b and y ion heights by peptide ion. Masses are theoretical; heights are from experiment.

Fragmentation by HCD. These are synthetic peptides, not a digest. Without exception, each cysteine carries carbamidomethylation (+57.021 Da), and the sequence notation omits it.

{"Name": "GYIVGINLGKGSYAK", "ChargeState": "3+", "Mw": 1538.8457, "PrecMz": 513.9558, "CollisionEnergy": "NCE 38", "data": [[147.113,42,"y1"],[218.150,22,"y2"],[221.092,70,"b2"],[334.176,22,"b3"],[355.695,3,"y7++"],[381.213,13,"y3"],[412.237,10,"y8++"],[468.245,9,"y4"],[469.259,33,"y9++"],[490.266,5,"b5"],[525.267,50,"y5"],[525.801,11,"y10++"],[554.311,43,"y11++"],[603.846,20,"y12++"],[653.362,19,"y6"],[710.383,100,"y7"],[823.467,36,"y8"],[937.510,50,"y9"],[1050.594,3,"y10"],[1107.616,18,"y11"]]}

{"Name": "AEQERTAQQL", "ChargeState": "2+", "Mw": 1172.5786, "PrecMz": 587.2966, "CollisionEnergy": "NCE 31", "data": [[132.102,8,"y1"],[201.087,31,"b2"],[260.160,11,"y2"],[329.146,6,"b3"],[358.172,2,"b6++"],[393.691,2,"b7++"],[457.720,9,"b8++"],[521.749,4,"b9++"],[614.289,11,"b5"],[715.337,14,"b6"],[716.405,8,"y6"],[786.374,46,"b7"],[845.448,15,"y7"],[914.433,100,"b8"],[973.506,26,"y8"],[1042.491,15,"b9"]]}

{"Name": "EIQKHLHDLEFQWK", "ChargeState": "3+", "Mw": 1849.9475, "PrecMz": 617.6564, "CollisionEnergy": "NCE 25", "data": [[147.113,33,"y1"],[243.134,21,"b2"],[333.192,31,"y2"],[371.193,12,"b3"],[443.748,29,"b7++"],[501.262,29,"b8++"],[551.769,71,"y8++"],[557.804,19,"b9++"],[608.319,69,"y4"],[622.325,24,"b10++"],[676.841,86,"y10++"],[695.859,24,"b11++"],[737.362,31,"y5"],[740.888,69,"y11++"],[749.430,17,"b6"],[759.889,57,"b12++"],[804.918,100,"y12++"],[850.446,43,"y6"],[852.928,26,"b13++"],[861.460,5,"y13++"],[965.473,69,"y7"],[1102.532,17,"y8"],[1215.616,5,"y9"]]}

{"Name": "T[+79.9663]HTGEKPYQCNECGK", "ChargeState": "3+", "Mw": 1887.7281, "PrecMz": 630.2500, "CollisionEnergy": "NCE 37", "data": [[147.113,34,"y1"],[204.134,61,"y2"],[319.080,9,"b2"],[364.165,79,"y3"],[384.144,6,"y6++"],[493.208,29,"y4"],[578.232,42,"y9++"],[607.250,40,"y5"],[642.279,19,"y10++"],[706.800,6,"y11++"],[735.311,19,"y12++"],[767.281,100,"y6"],[785.835,41,"y13++"],[895.340,56,"y7"],[1058.403,51,"y8"],[1155.456,88,"y9"]]}

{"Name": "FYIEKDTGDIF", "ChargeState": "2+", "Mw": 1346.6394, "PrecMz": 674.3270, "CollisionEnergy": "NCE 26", "data": [[166.086,69,"y1"],[279.170,13,"y2"],[311.139,46,"b2"],[424.223,7,"b3"],[519.261,4,"y9++"],[535.245,29,"b9++"],[553.266,7,"b4"],[591.787,16,"b10++"],[795.388,10,"y7"],[796.388,6,"b6"],[924.431,27,"y8"],[1037.515,63,"y9"],[1069.484,100,"b9"],[1182.568,40,"b10"],[1200.578,5,"y10"]]}

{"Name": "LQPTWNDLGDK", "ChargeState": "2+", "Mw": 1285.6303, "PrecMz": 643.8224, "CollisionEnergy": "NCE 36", "data": [[147.113,14,"y1"],[242.150,56,"b2"],[262.140,8,"y2"],[319.161,28,"y3"],[432.245,50,"y4"],[523.251,20,"y9++"],[547.272,25,"y5"],[661.315,43,"y6"],[847.394,60,"y7"],[948.442,50,"y8"],[1045.495,100,"y9"]]}

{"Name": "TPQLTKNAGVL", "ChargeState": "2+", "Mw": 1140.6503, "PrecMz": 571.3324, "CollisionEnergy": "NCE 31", "data": [[132.102,59,"y1"],[199.108,47,"b2"],[231.170,25,"y2"],[327.166,31,"b3"],[392.222,5,"b7++"],[427.740,5,"b8++"],[440.250,52,"b4"],[456.251,26,"b9++"],[505.785,27,"b10++"],[520.809,100,"y10++"],[541.298,27,"b5"],[601.367,20,"y6"],[669.393,17,"b6"],[702.414,71,"y7"],[783.436,13,"b7"],[815.499,64,"y8"],[854.473,22,"b8"],[911.495,88,"b9"],[943.557,29,"y9"],[1010.563,27,"b10"]]}

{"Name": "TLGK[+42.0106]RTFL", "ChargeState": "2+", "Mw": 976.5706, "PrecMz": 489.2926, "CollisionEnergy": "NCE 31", "data": [[132.102,3,"y1"],[215.139,12,"b2"],[279.170,2,"y2"],[382.227,2,"y6++"],[438.769,4,"y7++"],[536.319,4,"y4"],[598.367,1,"b5"],[699.415,2,"b6"],[706.425,5,"y5"],[763.446,100,"y6"],[846.483,3,"b7"],[876.530,5,"y7"]]}

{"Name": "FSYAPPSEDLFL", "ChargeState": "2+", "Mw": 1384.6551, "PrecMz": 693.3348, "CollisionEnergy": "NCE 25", "data": [[132.102,21,"y1"],[235.108,8,"b2"],[279.170,48,"y2"],[398.171,22,"b3"],[469.208,31,"b4"],[820.409,9,"y7"],[879.388,6,"b8"],[917.461,100,"y8"],[994.415,35,"b9"],[1107.499,76,"b10"],[1254.568,12,"b11"]]}